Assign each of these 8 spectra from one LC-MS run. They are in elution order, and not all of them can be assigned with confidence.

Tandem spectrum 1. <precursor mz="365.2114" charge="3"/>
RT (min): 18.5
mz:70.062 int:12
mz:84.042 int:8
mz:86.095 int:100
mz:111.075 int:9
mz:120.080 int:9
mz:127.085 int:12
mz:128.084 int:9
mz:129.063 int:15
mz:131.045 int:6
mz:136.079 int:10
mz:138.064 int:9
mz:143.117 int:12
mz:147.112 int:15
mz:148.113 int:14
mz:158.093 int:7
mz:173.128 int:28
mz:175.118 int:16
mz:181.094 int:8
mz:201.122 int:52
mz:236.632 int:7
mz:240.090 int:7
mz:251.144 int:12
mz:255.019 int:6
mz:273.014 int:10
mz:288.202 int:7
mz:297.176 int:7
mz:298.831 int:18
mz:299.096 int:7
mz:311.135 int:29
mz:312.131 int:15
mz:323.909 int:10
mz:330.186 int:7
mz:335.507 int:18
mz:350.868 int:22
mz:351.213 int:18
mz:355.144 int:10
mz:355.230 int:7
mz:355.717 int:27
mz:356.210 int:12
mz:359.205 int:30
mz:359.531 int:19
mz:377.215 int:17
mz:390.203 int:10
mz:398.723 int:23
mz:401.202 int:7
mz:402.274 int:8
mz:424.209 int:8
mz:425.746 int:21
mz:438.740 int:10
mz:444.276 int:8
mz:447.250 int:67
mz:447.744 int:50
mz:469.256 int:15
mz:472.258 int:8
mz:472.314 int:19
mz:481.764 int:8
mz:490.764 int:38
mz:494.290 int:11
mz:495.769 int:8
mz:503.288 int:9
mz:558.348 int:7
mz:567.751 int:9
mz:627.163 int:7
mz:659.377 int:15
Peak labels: 175.118 (y1); 288.202 (y2); 659.377 (y5); 398.723 (y6^2+); 447.250 (y7^2+); 490.764 (y8^2+); 201.122 (b2); 158.093 (y1-17); 438.740 (y7-17^2+); 481.764 (y8-18^2+); 173.128 (a2); 359.205 (precursor-18^3+); 359.531 (precursor-17^3+); 86.095 (Imm-L/I)
Rank 1: LSPHK(+43.01)EAIR, strong, 85%
PTMs: carbamylation on K5
Precursor mass error: +7.6 ppm
Bond coverage: 6 of 8
Measured neutral mass: 1092.612 Da

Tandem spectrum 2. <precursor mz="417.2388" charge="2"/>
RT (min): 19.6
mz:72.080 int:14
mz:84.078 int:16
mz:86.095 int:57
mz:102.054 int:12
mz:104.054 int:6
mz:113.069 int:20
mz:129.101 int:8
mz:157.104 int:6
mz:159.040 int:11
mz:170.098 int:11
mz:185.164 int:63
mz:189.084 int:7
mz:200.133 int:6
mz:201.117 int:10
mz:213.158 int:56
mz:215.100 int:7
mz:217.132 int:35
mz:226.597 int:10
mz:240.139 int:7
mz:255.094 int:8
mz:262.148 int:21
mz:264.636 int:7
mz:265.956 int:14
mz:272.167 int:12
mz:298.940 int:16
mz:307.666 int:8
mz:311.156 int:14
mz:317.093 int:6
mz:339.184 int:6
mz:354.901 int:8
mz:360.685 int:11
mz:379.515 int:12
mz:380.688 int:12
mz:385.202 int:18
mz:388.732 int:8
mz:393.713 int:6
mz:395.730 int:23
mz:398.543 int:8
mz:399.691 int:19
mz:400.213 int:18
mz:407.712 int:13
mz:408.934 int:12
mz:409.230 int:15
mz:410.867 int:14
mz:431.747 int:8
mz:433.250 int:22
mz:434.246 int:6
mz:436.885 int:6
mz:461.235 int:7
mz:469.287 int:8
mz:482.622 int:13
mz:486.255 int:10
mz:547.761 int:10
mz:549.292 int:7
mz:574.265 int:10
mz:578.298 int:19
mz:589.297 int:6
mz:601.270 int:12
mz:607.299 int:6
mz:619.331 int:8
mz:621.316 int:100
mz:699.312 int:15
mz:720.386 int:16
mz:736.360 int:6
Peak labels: 262.148 (y2); 433.250 (y3); 621.316 (y5); 311.156 (y5^2+); 720.386 (y6); 213.158 (b2); 185.164 (a2); 72.080 (Imm-V); 86.095 (Imm-L/I); 104.054 (Imm-M)
Rank 1: LVGMK(+43.01)SR, strong, 85%
PTMs: carbamylation on K5
Precursor mass error: +5.0 ppm
Bond coverage: 4 of 6
Measured neutral mass: 832.463 Da

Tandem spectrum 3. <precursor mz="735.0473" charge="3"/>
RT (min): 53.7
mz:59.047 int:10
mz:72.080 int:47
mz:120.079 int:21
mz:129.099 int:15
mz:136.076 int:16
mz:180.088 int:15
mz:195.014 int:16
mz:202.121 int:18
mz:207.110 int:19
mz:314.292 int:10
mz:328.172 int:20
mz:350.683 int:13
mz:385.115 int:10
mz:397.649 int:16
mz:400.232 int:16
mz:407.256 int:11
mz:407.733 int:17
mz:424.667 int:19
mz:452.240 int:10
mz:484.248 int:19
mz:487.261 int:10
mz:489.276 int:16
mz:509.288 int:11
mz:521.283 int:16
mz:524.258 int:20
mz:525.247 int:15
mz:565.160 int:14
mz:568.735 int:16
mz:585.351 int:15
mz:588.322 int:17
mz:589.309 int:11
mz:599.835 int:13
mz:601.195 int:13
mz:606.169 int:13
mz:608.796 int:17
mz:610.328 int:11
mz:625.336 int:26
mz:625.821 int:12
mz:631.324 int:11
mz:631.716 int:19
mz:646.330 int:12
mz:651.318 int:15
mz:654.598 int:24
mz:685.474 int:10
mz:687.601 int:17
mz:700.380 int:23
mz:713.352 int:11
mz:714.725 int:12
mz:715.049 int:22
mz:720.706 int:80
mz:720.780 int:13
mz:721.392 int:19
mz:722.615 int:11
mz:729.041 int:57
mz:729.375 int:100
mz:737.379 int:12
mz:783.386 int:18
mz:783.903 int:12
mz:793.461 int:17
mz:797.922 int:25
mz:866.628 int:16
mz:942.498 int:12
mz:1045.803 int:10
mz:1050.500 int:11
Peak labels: none made
Rank 1: no reliable match
Measured neutral mass: 2202.120 Da

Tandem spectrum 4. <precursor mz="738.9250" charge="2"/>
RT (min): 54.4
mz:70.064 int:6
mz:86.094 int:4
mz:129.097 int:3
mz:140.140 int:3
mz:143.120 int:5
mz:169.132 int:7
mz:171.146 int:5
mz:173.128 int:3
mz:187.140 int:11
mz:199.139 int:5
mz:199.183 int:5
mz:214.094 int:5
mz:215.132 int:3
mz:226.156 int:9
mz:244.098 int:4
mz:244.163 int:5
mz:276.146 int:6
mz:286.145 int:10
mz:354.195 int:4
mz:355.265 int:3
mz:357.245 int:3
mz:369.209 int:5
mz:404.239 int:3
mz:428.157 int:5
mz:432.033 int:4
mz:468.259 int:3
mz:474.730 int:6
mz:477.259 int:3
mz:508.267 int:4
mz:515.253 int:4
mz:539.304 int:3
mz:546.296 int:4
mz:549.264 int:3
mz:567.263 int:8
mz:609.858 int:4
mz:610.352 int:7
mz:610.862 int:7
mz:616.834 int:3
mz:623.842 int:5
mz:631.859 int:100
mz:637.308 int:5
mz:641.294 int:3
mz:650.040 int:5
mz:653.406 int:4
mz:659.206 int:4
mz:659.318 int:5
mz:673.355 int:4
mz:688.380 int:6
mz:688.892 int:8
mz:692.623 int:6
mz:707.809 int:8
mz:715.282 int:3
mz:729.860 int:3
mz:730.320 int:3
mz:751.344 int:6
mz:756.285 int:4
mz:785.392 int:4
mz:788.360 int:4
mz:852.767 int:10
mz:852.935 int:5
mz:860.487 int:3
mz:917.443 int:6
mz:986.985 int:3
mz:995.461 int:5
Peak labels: none made
Rank 1: unknown
Measured neutral mass: 1475.835 Da

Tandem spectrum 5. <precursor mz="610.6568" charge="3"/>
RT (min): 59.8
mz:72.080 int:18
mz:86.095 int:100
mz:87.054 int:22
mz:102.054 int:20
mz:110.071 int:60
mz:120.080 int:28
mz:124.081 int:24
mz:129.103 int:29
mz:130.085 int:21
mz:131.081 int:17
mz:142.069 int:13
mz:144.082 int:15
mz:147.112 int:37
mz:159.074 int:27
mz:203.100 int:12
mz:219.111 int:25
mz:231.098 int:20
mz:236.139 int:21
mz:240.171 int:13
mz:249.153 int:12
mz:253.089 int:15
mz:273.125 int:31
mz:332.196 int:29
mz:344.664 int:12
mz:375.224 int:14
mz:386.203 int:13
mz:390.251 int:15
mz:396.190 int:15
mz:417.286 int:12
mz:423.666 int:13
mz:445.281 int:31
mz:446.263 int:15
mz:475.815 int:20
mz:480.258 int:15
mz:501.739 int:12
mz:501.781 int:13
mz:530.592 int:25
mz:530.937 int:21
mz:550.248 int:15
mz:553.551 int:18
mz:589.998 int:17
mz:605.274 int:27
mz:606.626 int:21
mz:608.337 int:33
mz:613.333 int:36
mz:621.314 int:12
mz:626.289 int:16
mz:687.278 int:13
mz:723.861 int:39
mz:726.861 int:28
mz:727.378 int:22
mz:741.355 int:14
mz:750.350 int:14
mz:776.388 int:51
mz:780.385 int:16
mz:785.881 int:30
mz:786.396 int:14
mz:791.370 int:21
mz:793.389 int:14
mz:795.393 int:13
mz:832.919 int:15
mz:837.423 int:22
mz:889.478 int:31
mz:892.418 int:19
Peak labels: 147.112 (y1); 445.281 (y4); 795.393 (y15^2+); 892.418 (b8); 785.881 (b15^2+); 129.103 (y1-18); 130.085 (y1-17); 786.396 (y15-18^2+); 741.355 (b14-18^2+); 72.080 (Imm-V); 86.095 (Imm-L/I); 87.054 (Imm-N); 110.071 (Imm-H)
Rank 1: (+27.99)-LVHGDLNDHGSLVNAIK, very weak, 35%
Measured neutral mass: 1828.949 Da

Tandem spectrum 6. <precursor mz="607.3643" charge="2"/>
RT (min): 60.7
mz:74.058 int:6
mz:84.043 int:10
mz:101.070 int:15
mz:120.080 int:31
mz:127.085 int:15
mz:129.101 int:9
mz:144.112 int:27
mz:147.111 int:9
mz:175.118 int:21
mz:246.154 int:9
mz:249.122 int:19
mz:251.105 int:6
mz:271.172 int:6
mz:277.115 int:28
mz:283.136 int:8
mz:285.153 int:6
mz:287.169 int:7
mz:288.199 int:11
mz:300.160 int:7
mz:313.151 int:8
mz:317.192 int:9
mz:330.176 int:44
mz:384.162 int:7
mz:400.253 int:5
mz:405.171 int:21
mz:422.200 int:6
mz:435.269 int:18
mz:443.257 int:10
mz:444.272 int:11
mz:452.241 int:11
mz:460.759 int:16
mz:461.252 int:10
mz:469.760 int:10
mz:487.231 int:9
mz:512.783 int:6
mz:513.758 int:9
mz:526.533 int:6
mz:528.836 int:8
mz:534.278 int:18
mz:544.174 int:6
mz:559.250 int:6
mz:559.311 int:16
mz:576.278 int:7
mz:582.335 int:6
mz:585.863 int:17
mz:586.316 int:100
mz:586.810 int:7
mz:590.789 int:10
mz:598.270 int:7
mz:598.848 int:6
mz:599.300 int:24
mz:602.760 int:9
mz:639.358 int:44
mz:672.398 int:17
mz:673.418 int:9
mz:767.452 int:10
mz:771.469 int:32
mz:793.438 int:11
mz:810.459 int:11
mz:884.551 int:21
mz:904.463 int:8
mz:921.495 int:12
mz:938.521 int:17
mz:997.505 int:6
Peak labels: 175.118 (y1); 246.154 (y2); 317.192 (y3); 559.311 (y5); 672.398 (y6); 771.469 (y7); 884.551 (y8); 330.176 (b3); 443.257 (b4); 300.160 (y3-17); 313.151 (b3-17); 74.058 (a1); 598.848 (precursor-17^2+); 84.043 (Imm-E-18)
Rank 1: TGK(+43.01)IVLELAAR, moderate, 65%; alternatively (+43.01)-TGKIVLELAAR, very weak, 20%
Localization is not certain.
Measured neutral mass: 1212.714 Da

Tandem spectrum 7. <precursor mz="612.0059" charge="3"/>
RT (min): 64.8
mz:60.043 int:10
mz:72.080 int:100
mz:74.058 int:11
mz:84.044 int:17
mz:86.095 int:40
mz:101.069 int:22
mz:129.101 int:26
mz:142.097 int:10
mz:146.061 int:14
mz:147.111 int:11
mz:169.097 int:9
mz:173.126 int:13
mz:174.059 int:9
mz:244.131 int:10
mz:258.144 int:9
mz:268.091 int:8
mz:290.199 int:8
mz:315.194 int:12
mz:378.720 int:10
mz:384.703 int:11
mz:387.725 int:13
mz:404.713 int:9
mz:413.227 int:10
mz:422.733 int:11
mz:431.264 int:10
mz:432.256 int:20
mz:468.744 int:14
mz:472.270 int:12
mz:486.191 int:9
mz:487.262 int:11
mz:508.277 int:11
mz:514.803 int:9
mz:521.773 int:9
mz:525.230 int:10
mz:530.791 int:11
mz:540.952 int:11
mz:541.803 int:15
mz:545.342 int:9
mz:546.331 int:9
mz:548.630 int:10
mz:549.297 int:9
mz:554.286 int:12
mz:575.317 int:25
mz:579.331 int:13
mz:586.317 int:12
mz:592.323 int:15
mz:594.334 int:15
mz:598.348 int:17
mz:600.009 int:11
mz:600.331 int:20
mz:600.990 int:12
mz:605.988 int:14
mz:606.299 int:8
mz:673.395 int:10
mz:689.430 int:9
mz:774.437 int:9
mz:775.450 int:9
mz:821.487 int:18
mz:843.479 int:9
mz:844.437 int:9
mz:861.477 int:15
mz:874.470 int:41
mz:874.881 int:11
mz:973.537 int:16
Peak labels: 147.111 (y1); 432.256 (y3); 545.342 (y4); 673.395 (y5); 774.437 (y6); 387.725 (y6^2+); 861.477 (y7); 575.317 (b5); 874.470 (b8); 973.537 (b9); 530.791 (b10^2+); 129.101 (y1-18); 244.131 (y2-17); 378.720 (y6-18^2+); 843.479 (y7-18); 844.437 (y7-17); 422.733 (y7-17^2+); 472.270 (y8-17^2+); 169.097 (b2-17); 521.773 (b10-18^2+); 72.080 (Imm-V); 84.044 (Imm-E-18); 86.095 (Imm-L/I)
Rank 1: KGELFLADVSTQLK(+43.01)NK, strong, 85%
PTMs: carbamylation on K14
Precursor mass error: -2.0 ppm
Bond coverage: 8 of 15
Measured neutral mass: 1832.996 Da

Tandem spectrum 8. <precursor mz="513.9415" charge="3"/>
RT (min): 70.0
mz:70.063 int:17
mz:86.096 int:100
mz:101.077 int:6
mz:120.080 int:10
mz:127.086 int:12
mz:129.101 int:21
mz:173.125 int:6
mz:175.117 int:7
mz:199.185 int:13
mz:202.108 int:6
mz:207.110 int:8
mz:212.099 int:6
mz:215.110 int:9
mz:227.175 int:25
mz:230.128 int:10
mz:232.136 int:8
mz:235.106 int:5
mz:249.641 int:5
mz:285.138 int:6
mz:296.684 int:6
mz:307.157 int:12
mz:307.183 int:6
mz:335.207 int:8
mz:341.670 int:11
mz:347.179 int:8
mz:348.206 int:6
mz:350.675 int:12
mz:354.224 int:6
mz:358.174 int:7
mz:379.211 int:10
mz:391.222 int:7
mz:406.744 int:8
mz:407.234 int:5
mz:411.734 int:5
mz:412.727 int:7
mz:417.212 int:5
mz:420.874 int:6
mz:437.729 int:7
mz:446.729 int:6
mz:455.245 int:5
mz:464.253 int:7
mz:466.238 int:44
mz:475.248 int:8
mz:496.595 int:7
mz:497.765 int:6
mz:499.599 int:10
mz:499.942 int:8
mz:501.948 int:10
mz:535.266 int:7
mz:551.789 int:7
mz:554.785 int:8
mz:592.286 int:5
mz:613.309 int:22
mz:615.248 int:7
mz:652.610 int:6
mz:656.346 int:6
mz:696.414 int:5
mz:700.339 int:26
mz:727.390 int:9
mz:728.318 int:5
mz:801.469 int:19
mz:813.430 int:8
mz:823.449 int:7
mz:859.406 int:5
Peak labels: 175.117 (y1); 379.211 (y3); 466.238 (y4); 613.309 (y5); 307.157 (y5^2+); 700.339 (y6); 350.675 (y6^2+); 813.430 (y7); 656.346 (y11^2+); 727.390 (b6); 464.253 (b8^2+); 215.110 (y2-17); 341.670 (y6-18^2+); 535.266 (y9-17^2+); 212.099 (b2-17); 823.449 (b7-17); 411.734 (b7-18^2+); 455.245 (b8-18^2+); 235.106 (internal SF); 70.063 (Imm-P); 86.096 (Imm-L/I); 120.080 (Imm-F)
Rank 1: GK(+43.01)KPWSLSFSFGR, moderate, 70%; alternatively (+43.01)-GKKPWSLSFSFGR, very weak, 10%; alternatively GKK(+43.01)PWSLSFSFGR, very weak, 5%
Localization is not certain.
Measured neutral mass: 1538.803 Da

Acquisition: The biological source of the sample is Morus alba. Sample details: material: suspension culture cells; extract: total protein, phenol extraction, tryptic digest. Digest: trypsin. For these measurements the instrument was 6550 iFunnel Q-TOF LC/MS and fragmentation was done by CID.